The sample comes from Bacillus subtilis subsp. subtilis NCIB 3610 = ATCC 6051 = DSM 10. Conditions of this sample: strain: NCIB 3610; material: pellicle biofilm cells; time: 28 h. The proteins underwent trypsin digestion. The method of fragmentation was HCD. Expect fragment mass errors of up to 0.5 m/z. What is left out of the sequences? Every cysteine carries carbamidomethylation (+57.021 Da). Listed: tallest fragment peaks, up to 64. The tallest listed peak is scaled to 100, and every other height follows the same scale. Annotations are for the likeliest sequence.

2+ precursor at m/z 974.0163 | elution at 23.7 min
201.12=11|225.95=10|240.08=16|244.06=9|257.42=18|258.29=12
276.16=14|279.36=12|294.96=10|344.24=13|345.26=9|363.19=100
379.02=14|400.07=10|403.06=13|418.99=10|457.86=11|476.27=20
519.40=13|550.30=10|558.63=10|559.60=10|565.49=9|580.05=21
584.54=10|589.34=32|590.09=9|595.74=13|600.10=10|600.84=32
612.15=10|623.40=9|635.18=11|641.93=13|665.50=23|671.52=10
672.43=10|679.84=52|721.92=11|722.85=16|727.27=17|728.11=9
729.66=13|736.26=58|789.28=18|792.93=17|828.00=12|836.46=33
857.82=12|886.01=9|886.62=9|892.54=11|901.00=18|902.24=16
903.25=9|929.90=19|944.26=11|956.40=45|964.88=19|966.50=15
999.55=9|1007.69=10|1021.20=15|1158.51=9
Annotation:
- b2-NH3, 240.08
- y2, 276.16
- b3, 344.24
- y3, 363.19
- y4, 476.27
- y5, 589.34
- y10-H2O++, 600.84
- b11++, 679.84
- b12++, 736.26
- y7, 789.28
- b14++, 836.46
- b7, 892.54
- precursor-H2O++, 964.88
- b9, 1158.51
Suggested sequence: KKSEQQYEHSILISEK, 0.99
Modified residues: none
Calculated monoisotopic mass: 1946.0109 Da
Explained intensity: 40%
Backbone bonds with an ion: 7 of 15
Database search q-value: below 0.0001
Measured neutral mass: 1946.018 Da